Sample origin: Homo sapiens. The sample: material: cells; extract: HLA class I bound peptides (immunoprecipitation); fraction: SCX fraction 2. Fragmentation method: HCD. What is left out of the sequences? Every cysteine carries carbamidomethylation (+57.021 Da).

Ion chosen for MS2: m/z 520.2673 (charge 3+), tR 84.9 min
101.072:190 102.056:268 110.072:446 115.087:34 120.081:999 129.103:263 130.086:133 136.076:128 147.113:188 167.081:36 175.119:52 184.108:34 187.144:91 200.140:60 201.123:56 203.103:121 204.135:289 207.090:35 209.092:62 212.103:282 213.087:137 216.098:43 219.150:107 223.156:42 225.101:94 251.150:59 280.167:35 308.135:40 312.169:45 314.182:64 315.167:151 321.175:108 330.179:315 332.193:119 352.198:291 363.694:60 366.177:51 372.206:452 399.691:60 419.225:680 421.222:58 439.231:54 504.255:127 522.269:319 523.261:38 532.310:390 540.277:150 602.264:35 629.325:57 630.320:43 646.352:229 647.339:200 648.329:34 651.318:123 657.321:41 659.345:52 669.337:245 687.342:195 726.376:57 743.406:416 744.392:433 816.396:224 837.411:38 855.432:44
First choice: TLHSTFQ(deam)PNISQGK
Confidence in the match: 95%
Modifications: deamidation on Q7 | Elemental formula: C68H107N19O23 | Error: +0.9 ppm | Matched intensity: 72% | Source protein: Myoferlin (MYOF, Q9NZM1) | Protein positions: 1746-1759 | Taxon: Homo sapiens | Residues whose order the peaks leave open: T1-H3
Interpreted peaks: 147.11 -> y(1), 204.14 -> y(2), 332.19 -> y(3), 419.23 -> y(4), 532.31 -> y(5), 646.35 -> y(6), 743.41 -> y(7), 372.21 -> y(7)++, 352.20 -> b(3), 439.23 -> b(4), 540.28 -> b(5), 687.34 -> b(6), 816.40 -> b(7), 129.10 -> y(1)-H2O, 130.09 -> y(1)-NH3, 314.18 -> y(3)-H2O, 315.17 -> y(3)-NH3, 629.33 -> y(6)-NH3, 726.38 -> y(7)-NH3, 363.69 -> y(7)-NH3++, 421.22 -> b(4)-H2O, 522.27 -> b(5)-H2O, 669.34 -> b(6)-H2O, 399.69 -> b(7)-H2O++, 187.14 -> a(2), 184.11 -> internal-PN-CO, 201.12 -> internal-IS, 212.10 -> internal-PN, 216.10 -> internal-SQ, 223.16 -> internal-LH-CO, 251.15 -> internal-LH, 101.07 -> imm(Q), 110.07 -> imm(H), 120.08 -> imm(F)